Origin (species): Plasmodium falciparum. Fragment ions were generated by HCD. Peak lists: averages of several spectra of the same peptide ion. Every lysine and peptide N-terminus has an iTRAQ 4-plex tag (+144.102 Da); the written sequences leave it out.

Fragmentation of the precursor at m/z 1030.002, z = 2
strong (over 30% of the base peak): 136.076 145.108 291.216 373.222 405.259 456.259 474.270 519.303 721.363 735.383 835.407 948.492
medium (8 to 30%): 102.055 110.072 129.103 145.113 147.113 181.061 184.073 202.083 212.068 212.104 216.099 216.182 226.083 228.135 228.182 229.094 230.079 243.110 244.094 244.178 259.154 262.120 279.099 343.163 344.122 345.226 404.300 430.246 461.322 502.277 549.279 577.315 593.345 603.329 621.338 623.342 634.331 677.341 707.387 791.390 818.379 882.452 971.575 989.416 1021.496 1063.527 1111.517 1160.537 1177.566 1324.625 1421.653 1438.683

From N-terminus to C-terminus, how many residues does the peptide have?
Its length is 15 residues.

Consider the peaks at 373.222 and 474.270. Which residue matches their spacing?
Peak-to-peak difference 101.048; matches threonine (T), residue mass 101.048.

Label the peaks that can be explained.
{"y1+": 291.22, "y2+": 405.26, "y3+": 519.30, "y4+": 634.33, "y5+": 721.36, "y6+": 835.41, "y7+": 948.49, "y8+": 1063.53, "y9+": 1177.57, "y10+": 1324.63, "y11+": 1438.68, "b1+": 244.18, "b2+": 373.22, "b3+": 474.27, "b4+": 621.34, "b5+": 735.38, "b6+": 882.45, "b8+": 1111.52, "y3-NH3+": 502.28, "y6-NH3+": 818.38, "y9-NH3+": 1160.54, "y11-NH3+": 1421.65, "b3-H2O+": 456.26, "b4-H2O+": 603.33, "a1+": 216.18, "a2+": 345.23, "a4+": 593.35, "a5+": 707.39, "parent-NH3++": 1021.50, "internal NS-H2O": 184.07, "internal NS": 202.08, "internal IN": 228.14, "internal NN": 229.09, "internal ND": 230.08, "internal FN": 262.12, "internal NDI": 343.16, "internal DNN": 344.12, "immonium E": 102.06, "cleaved tag": 145.11}

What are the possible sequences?
VETFNFNDINSDNNK (very high)